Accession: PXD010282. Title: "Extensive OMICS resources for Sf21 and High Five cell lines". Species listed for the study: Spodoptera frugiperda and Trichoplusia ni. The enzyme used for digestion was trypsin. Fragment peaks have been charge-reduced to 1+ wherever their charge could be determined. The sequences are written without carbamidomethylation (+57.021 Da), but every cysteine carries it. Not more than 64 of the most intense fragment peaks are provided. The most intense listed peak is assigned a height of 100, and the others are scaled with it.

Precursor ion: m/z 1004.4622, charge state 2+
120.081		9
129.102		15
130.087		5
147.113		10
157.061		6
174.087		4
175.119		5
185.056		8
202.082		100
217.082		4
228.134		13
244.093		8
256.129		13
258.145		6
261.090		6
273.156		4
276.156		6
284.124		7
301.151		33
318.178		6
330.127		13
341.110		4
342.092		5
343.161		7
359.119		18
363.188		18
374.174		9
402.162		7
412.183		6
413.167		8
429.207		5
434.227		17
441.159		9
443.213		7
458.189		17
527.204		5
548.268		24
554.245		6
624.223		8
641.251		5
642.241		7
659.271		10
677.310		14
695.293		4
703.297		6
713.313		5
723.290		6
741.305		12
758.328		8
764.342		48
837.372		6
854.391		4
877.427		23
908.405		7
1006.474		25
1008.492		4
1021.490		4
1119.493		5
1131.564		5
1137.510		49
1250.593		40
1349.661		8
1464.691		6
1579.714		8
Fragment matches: 147.113 [y1] | 276.156 [y2] | 363.188 [y3] | 434.227 [y4] | 548.268 [y5] | 677.310 [y6] | 764.342 [y7] | 877.427 [y8] | 1006.474 [y9] | 1137.510 [y10] | 1250.593 [y11] | 1349.661 [y12] | 1464.691 [y13] | 1579.714 [y14] | 854.391 [y15^2+] | 202.082 [b2] | 301.151 [b3] | 429.207 [b4] | 758.328 [b7] | 129.102 [y1-18] | 130.087 [y1-17] | 258.145 [y2-18] | 1119.493 [y10-18] | 185.056 [b2-17] | 284.124 [b3-17] | 412.183 [b4-17] | 641.251 [b6-18] | 642.241 [b6-17] | 741.305 [b7-17] | 174.087 [a2] | 273.156 [a3] | 217.082 [internal SE] | 228.134 [internal VQ] | 244.093 [internal QD] | 261.090 [internal ME] | 330.127 [internal DDV] | 343.161 [internal VQD] | 359.119 [internal QDD] | 374.174 [internal IME] | 402.162 [internal SENA] | 443.213 [internal DDVI] | 458.189 [internal VQDD]
Match: SNVQDDVIMEISENASEK
Confidence: 0.99
Competing matches: none found
Elemental formula: C81H134N22O35S
Monoisotopic mass: 2006.9103 Da
Precursor error: -0.2 ppm
Intensity explained: 82%
Cleavages seen: 16 of 17
Precursor neutral mass: 2006.910 Da